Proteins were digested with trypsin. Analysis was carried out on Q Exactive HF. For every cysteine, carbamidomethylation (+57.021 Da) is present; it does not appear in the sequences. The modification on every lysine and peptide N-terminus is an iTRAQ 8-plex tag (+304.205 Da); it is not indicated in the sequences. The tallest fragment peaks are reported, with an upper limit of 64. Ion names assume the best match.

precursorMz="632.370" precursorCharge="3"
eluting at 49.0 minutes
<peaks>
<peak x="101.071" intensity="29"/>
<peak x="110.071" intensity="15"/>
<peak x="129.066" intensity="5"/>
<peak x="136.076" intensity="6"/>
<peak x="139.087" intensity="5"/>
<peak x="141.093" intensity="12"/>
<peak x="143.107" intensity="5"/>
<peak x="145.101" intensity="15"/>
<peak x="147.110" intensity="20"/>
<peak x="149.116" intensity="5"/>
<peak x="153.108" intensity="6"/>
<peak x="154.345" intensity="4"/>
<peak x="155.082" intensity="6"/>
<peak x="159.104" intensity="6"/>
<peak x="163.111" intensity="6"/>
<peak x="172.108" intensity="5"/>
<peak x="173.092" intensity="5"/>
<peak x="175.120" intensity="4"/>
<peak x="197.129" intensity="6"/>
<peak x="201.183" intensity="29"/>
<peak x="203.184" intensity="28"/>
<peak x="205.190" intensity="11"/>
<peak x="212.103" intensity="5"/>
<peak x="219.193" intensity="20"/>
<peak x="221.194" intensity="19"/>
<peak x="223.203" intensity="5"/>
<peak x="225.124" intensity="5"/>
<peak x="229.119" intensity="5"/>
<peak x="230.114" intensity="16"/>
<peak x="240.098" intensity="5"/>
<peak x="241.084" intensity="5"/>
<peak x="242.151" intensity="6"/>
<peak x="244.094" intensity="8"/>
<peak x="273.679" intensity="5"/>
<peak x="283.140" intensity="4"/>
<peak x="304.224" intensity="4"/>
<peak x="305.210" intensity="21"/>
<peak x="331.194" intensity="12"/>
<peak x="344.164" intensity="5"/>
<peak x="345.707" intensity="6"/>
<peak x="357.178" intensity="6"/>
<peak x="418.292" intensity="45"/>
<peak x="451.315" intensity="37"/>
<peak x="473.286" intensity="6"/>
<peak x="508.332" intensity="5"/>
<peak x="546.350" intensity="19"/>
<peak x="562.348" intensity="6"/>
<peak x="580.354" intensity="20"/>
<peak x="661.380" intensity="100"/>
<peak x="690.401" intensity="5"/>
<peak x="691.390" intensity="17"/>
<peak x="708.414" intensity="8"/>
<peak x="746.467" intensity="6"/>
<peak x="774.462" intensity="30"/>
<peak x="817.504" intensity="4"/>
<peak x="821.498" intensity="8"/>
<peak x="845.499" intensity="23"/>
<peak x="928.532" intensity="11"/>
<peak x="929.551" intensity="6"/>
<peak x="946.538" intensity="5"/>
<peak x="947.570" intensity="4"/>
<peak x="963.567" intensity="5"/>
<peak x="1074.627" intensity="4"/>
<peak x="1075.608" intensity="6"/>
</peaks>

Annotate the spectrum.
mz,ion
451.315,y1
580.354,y2
708.414,y3
821.498,y4
418.292,b1
546.350,b2
661.380,b3
774.462,b4
845.499,b5
946.538,b6
562.348,y2-H2O
690.401,y3-H2O
691.390,y3-NH3
345.707,y3-H2O 2+
928.532,b6-H2O
746.467,a4
817.504,a5
155.082,int AT-H2O
173.092,int AT
212.103,int TQ-H2O
229.119,int DL
230.114,int TQ
357.178,int QDL
101.071,imm Q
305.210,cleaved tag

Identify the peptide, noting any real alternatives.
LQDLATQLQEK
Est. probability: 99%

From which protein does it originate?
E3 ubiquitin protein ligase (RNF40, A0A452DWC5), residues 240 to 250 (not unique: other genes encoding it, 3).

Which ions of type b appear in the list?
b1, b2, b3, b4, b5 and b6.

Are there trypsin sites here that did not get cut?
There are none.

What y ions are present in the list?
y1, y2, y3 and y4.